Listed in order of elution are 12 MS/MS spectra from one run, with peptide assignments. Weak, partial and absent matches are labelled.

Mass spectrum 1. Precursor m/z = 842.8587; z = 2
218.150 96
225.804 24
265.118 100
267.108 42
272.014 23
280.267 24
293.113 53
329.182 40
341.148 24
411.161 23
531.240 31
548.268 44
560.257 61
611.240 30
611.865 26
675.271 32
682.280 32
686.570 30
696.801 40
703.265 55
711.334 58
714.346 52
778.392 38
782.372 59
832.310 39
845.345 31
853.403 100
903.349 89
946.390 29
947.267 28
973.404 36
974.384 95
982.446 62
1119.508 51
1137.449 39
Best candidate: YEGSEHEAAYSNEAK
How sure: 99%
Next best: none
Source protein: Gas vesicle protein (CT1907, Q8KB82)
Ion assignments:
  265.12 a2
  853.40 y8
  218.15 y2
  974.38 b9
  903.35 b8
  982.45 y9
  560.26 y10++
  782.37 y7
  711.33 y6
  703.27 b6
  293.11 b2
  1119.51 y10
  548.27 y5
  267.11 EH internal
  329.18 y3-H2O
  696.80 y13++
  832.31 b7
  1137.45 b10
  675.27 a6
  531.24 y5-NH3
  946.39 a9
  411.16 GSEH internal

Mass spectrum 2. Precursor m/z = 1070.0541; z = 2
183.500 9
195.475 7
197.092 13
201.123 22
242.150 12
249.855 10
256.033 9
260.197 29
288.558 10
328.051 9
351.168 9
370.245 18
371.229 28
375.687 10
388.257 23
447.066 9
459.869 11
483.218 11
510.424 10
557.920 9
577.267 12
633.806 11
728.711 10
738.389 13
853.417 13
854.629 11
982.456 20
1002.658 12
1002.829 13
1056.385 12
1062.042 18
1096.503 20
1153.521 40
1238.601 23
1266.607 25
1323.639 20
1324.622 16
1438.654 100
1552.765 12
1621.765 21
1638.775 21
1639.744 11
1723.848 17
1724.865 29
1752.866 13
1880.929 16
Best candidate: VN(-17.03)GQTVRDENGIGDLSLQLK
How sure: 70%
Next best: none
Ion assignments:
  1438.65 b14
  1153.52 b11
  260.20 y2
  371.23 y3-NH3
  1266.61 b12
  388.26 y3
  201.12 TV internal
  1638.78 b16
  1096.50 b10
  982.46 b9
  1323.64 b13
  370.25 y3-H2O
  853.42 b8
  197.09 b2
  738.39 b7
  242.15 LQ internal
  577.27 b11++
  483.22 b5
  633.81 b12++

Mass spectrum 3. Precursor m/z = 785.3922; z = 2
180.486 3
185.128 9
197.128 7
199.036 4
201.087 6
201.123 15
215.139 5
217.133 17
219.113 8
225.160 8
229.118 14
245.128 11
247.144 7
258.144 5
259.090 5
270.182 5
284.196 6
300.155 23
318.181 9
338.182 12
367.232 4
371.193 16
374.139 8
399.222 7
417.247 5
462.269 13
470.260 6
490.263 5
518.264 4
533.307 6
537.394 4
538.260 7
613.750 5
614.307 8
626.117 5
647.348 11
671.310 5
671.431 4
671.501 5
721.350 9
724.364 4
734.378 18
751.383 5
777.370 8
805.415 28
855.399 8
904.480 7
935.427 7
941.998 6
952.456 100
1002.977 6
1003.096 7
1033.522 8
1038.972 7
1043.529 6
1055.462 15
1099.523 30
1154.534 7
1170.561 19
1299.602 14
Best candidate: VAVEAFPMSVAEYR isolated at M+1
How sure: 99%
Next best: none
Source protein: ThiH protein (thiH, Q8KEJ2)
Ion assignments:
  952.46 y8
  1099.52 y9
  300.16 AVE internal
  1170.56 y10
  371.19 AVEA internal
  1299.60 y11
  338.18 y2
  855.40 y7
  935.43 y8-NH3
  399.22 b4
  538.26 y4
  470.26 b5
  270.18 b3
  258.14 SVA internal
  724.36 y6

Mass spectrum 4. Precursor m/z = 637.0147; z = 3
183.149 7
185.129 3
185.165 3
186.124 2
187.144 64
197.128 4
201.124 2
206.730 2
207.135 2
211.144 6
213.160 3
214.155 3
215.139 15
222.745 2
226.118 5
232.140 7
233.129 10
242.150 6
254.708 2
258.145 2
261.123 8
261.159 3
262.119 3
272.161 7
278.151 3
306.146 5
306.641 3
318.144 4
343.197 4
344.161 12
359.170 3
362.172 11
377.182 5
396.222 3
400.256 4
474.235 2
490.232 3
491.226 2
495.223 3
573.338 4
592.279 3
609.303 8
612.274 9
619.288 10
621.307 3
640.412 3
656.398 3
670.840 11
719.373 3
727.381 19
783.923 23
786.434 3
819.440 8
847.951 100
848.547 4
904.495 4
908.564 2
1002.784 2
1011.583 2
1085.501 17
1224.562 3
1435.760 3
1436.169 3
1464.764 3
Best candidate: TLGALLVRPASAFPD(-18.01)GEGR
How sure: 60%
Next best: TLGALLVRPASAFPDGE(-18.01)GR, 30%
Source protein: Thioredoxin (CT1215, Q8KD40)
Ion assignments (best match):
  847.95 y17++
  187.14 a2
  783.92 y15++
  727.38 y14++
  1085.50 y11
  215.14 b2
  344.16 y3-NH3
  670.84 y13++
  612.27 y6
  819.44 y16++
  272.16 b3
  232.14 y2
  242.15 LGA internal
  306.15 SAF internal
  377.18 ASAF internal
  197.13 b2-H2O
  904.50 y18++
  343.20 b4
  306.64 y6++
  213.16 LV internal
  185.17 LV-CO internal
  621.31 y12++
  185.13 AL internal
  474.24 PASAF internal

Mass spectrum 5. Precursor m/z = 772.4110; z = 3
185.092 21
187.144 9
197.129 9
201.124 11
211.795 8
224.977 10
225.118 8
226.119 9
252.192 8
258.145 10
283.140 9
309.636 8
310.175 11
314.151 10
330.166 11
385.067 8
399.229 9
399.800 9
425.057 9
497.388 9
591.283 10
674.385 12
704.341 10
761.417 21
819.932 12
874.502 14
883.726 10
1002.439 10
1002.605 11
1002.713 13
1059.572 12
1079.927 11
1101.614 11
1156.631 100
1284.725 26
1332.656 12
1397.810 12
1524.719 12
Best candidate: PSFEEAASVLKPGQISGIVETR
How sure: 90%
Next best: none
Source protein: Peptidyl-prolyl cis-trans isomerase SurA (surA, Q8KAA2)
Ion assignments:
  1156.63 y11
  1284.73 y12
  761.42 y7
  185.09 b2
  874.50 y8
  1397.81 y13
  1059.57 y10
  674.39 y6
  330.17 VET internal
  201.12 IS internal
  314.15 b3-H2O
  258.15 ASV internal
  283.14 PGQ internal

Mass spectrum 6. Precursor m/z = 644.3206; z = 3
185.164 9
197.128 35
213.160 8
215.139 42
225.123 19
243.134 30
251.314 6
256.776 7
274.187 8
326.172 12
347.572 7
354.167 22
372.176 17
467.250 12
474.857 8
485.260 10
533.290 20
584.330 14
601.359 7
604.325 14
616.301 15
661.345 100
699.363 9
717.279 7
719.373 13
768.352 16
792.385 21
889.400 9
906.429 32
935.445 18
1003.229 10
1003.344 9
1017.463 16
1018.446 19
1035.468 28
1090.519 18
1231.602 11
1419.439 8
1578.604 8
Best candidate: EIELVDPVENMGAQMVR isolated at M+1
How sure: 99%
Next best: none
Source protein: Chaperonin GroEL (groEL, Q8KF02)
Ion assignments:
  661.35 y6
  215.14 a2
  197.13 PV internal
  906.43 y8
  243.13 b2
  1035.47 y9
  354.17 b3-H2O
  792.39 y7
  533.29 y4
  1018.45 y9-NH3
  225.12 b2-H2O
  372.18 b3
  1017.46 y9-H2O
  616.30 y11++
  584.33 b5
  604.33 y5
  467.25 b4-H2O
  326.17 PVE internal
  1231.60 y11
  485.26 b4
  889.40 y8-NH3
  699.36 b6
  185.16 LV-CO internal
  274.19 y2
  213.16 LV internal

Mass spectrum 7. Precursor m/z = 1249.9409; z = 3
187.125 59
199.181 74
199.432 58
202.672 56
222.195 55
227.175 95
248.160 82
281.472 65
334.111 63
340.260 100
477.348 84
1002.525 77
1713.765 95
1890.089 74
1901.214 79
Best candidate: LIIVVDDEDREDEGDFIAAAEHVTPEM(+15.99)VNFITK isolated at M+1
How sure: 55%
Next best: none
Ion assignments:
  340.26 b3
  1713.77 b15
  227.18 b2
  248.16 y2
  199.18 a2

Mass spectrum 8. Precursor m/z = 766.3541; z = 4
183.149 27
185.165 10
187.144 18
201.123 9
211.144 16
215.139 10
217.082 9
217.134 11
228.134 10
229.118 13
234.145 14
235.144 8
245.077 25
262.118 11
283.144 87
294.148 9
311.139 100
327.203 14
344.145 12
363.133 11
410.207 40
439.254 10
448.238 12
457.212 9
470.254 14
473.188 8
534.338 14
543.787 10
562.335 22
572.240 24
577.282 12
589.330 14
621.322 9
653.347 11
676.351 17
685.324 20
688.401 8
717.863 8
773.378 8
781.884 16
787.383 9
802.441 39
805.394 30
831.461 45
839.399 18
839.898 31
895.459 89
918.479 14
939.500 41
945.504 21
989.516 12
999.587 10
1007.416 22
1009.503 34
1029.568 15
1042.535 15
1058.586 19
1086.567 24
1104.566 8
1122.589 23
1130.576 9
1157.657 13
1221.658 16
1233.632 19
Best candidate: MKLEM(+15.99)NEDYTLDEEAFFHNVETALR isolated at M+1
How sure: 55%
Next best: M(+15.99)KLEMNEDYTLDEEAFFHNVETALR isolated at M+1, 35%
Source protein: Aspartate aminotransferase (aspC-1, Q8KD15)
Ion assignments (best match):
  939.50 y8
  802.44 y7
  839.90 y14++ M+1
  1086.57 y9
  1007.42 b8
  1233.63 y10
  839.40 y14++
  781.88 y13++
  470.25 y8++
  589.33 y5
  543.79 y9++
  688.40 y6
  773.38 y13-NH3++

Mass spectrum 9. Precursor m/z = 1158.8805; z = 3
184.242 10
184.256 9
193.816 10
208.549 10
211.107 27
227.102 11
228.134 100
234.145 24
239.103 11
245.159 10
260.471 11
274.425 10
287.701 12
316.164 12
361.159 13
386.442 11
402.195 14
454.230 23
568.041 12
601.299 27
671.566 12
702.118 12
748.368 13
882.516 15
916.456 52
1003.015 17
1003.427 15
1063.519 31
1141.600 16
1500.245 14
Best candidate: VQVGDATTVFWSEKQDVFEEDFPAFFGYSK isolated at M+1
How sure: 60%
Next best: none
Ion assignments:
  228.13 b2
  916.46 y8
  1063.52 y9
  601.30 y5
  211.11 b2-NH3
  234.15 y2
  454.23 y4
  748.37 y6
  316.16 FPA internal

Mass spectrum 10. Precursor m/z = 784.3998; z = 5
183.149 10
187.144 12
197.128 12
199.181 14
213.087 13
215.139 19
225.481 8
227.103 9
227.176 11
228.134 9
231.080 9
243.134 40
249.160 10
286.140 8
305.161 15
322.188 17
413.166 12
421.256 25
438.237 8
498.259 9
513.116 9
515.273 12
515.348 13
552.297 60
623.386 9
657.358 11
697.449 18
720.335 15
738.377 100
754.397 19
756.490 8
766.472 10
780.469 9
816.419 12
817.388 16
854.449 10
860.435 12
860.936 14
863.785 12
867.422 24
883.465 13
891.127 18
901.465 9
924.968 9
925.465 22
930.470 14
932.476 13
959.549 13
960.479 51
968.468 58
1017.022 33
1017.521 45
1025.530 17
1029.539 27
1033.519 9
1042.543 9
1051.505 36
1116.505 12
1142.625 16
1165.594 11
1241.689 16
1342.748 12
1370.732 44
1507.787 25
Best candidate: IYGDRPDLVLVEHPDEALKGADALTIM(+15.99)TEWMVFR isolated at M+1
How sure: 99%
Next best: none
Source protein: UDP-glucose 6-dehydrogenase (CT1177, Q8KD77)
Ion assignments:
  738.38 y5
  552.30 y4
  968.47 y7
  960.48 b17++
  1017.52 b28+++
  1370.73 b12
  1051.51 y8-CH4SO
  1017.02 b18++
  1029.54 b9
  421.26 y3
  1507.79 b13
  867.42 y6
  925.47 b16++ M+1
  754.40 b13++
  215.14 LT internal
  322.19 y2
  1241.69 b11
  1142.63 b10
  817.39 b7
  305.16 y2-NH3
  930.47 b8
  860.94 b15++ M+1
  213.09 PD internal
  187.14 LT-CO internal
  413.17 PDEA internal
  197.13 LT-H2O internal
  860.44 b15++
  515.27 b9++
  249.16 a2
  924.97 b16++

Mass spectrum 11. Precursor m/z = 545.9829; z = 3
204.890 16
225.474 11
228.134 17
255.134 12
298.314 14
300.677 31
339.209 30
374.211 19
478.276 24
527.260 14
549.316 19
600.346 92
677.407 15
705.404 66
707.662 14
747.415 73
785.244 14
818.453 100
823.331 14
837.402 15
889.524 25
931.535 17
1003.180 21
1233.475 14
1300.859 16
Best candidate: GVALHNILAFAT(-18.01)SAIR
How sure: 25%
Next best: GVALHNILAFATS(-18.01)AIR, 15%
Ion assignments (best match):
  818.45 y8
  600.35 y6
  747.42 y7
  705.40 b7
  300.68 y6++
  889.52 b9
  478.28 b5
  374.21 y7++
  931.54 y9
  228.13 b3
  677.41 a7

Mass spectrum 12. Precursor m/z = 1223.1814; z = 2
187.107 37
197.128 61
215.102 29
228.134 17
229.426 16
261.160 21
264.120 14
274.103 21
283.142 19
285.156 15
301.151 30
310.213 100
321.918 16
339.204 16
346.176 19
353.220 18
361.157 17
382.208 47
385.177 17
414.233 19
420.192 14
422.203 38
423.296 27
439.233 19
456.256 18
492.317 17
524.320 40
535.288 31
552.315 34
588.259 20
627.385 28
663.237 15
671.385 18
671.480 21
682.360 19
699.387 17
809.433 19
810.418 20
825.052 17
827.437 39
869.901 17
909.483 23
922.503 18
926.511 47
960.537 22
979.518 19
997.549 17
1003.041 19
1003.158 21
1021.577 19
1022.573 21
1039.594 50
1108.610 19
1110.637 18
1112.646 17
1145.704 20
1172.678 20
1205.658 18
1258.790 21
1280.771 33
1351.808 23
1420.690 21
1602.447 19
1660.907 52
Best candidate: unassigned

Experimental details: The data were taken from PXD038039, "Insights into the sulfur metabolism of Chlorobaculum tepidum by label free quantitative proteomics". The material is from Chlorobaculum tepidum TLS. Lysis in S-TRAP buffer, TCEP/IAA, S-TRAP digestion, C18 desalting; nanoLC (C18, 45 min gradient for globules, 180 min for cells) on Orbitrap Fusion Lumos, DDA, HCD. Sample details: material: whole cell lysate; time: 40 hours post incubation. Digestion of the proteins employed trypsin. Dissociation method: HCD.